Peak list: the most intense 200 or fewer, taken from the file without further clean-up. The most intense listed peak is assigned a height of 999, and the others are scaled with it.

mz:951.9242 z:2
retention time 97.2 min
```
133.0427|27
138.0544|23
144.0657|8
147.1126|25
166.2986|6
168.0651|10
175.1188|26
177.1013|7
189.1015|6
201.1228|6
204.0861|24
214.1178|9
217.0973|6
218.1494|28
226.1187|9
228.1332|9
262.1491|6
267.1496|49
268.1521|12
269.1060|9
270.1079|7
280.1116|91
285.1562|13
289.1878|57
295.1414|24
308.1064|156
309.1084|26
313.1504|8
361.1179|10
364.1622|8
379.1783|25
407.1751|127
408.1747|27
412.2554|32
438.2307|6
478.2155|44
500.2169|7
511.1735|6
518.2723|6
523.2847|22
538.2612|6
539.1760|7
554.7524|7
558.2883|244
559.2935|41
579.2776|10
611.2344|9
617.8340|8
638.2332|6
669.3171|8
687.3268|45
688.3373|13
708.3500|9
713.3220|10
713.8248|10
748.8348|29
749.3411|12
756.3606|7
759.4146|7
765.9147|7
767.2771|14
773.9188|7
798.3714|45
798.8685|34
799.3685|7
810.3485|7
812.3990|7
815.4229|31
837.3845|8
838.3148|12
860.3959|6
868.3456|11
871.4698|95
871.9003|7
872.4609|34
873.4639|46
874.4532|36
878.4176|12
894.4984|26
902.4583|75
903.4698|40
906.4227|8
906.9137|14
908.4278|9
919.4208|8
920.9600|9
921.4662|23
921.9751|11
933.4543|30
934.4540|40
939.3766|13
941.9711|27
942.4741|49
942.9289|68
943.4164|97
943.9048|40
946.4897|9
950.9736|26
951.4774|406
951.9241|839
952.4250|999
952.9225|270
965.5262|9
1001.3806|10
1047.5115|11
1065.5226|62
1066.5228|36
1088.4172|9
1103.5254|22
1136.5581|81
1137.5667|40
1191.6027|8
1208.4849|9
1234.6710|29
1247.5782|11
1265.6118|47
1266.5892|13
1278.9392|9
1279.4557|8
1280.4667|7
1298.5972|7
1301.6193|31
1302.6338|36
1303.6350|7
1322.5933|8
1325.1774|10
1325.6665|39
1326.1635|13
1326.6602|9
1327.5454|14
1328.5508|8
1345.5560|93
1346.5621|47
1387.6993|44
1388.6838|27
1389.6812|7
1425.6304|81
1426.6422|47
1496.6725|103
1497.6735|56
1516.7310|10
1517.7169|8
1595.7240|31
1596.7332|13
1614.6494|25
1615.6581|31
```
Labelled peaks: 147.11 [y1], 218.15 [y2], 289.19 [y3], 558.29 [y6], 687.33 [y7], 815.42 [y8], 902.46 [y9], 1065.52 [y10], 1136.56 [y11], 1265.61 [y12], 1425.63 [y13], 713.32 [y13^2], 1496.67 [y14], 748.83 [y14^2], 1595.72 [y15], 798.37 [y15^2], 871.90 [y16^2], 308.11 [b2], 407.18 [b3], 478.22 [b4], 638.23 [b5], 767.28 [b6], 838.31 [b7], 1001.38 [b8], 1088.42 [b9], 1345.56 [b11], 1614.65 [b14], 201.12 [y2-17], 669.32 [y7-18], 1047.51 [y10-18], 1247.58 [y12-18], 1327.55 [b11-18], 133.04 [a1], 280.11 [a2], 379.18 [a3], 942.93 [precursor-18^2], 943.42 [precursor-17^2], 951.92 [precursor^2], 270.11 [int PGD], 361.12 [int AC[Carbamidomethyl]E], 309.11 [b2 M+1], 408.17 [b3 M+1], 559.29 [y6 M+1], 713.82 [y13^2 M+1], 749.34 [y14^2 M+1], 798.87 [y15^2 M+1], 799.37 [y15^2 M+2], 903.47 [y9 M+1], 952.43 [precursor^2 M+1], 952.92 [precursor^2 M+2], 1066.52 [y10 M+1], 1137.57 [y11 M+1], 1328.55 [b11-18 M+1], 1346.56 [b11 M+1], 1426.64 [y13 M+1], 1497.67 [y14 M+1], 1596.73 [y15 M+1], 1615.66 [b14 M+1]
Leading candidate: C[Carbamidomethyl]FVAC[Carbamidomethyl]EAYSKEPGDAAK, 99%
Precursor mass error: +2.7 ppm
Bond coverage: 14 of 16
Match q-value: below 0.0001

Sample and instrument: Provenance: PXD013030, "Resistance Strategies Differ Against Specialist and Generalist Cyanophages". Conditions of this sample: organism: Synechococcus; treatment: cyanophage infection. The digestion used trypsin. Instrument and fragmentation method: Q Exactive, HCD.